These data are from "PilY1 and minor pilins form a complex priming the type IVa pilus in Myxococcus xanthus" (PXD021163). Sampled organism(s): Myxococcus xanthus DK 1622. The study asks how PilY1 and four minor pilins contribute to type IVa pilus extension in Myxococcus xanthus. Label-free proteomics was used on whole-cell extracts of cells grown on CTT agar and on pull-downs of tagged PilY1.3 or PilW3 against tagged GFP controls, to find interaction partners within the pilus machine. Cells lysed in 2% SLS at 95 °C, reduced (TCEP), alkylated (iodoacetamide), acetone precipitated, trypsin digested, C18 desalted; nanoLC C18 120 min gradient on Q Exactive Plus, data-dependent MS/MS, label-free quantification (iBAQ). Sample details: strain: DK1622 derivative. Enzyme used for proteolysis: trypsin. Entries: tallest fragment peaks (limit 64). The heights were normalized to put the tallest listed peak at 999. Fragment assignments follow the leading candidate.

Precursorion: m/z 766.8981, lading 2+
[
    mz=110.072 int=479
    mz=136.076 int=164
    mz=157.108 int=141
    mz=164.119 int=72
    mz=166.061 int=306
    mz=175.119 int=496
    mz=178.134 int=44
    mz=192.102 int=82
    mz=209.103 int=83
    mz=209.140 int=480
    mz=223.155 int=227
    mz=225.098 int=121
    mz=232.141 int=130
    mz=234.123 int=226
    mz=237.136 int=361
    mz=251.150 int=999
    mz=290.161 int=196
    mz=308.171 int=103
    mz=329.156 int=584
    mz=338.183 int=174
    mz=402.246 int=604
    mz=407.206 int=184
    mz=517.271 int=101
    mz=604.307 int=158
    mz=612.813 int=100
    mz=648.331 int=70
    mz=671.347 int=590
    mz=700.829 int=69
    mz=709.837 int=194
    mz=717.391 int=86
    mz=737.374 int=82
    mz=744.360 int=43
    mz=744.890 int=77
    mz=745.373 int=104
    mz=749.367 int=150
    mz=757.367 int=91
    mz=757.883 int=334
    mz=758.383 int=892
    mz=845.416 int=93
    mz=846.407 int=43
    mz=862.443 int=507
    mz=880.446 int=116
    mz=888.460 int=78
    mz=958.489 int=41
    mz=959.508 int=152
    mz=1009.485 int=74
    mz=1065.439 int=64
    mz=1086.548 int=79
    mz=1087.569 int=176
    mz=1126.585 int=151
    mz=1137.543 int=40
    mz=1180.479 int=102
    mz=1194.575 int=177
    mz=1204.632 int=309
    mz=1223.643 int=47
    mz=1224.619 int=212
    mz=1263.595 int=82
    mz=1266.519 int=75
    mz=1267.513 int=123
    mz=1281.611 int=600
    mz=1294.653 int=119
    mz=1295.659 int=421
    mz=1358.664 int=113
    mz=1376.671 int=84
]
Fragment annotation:
ion	m/z
y1	175.119
y3	407.206
y7	862.443
y10	1204.632
y12	1376.671
b3	329.156
b6	671.347
b10	1126.585
b12	1358.664
y1-H2O	157.108
y7-NH3	845.416
precursor-H2O++	757.883
precursor-NH3++	758.383
Suggested sequence: RGDKVDQVVETMR
Match confidence: 90%
Alternatives: n/a
Mods: none
Monoisotopic mass: 1531.7777 Da
Precursor error: +2.6 ppm
Bond coverage: 5 of 12
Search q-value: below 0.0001
Protein match: Cystathionine beta-synthase (MXAN_2041, Q1DAQ3)
Neutral mass: 1531.782 Da
Order not fixed by the main ion series: G2-D3, K4-D6, Q7-E10, T11-M12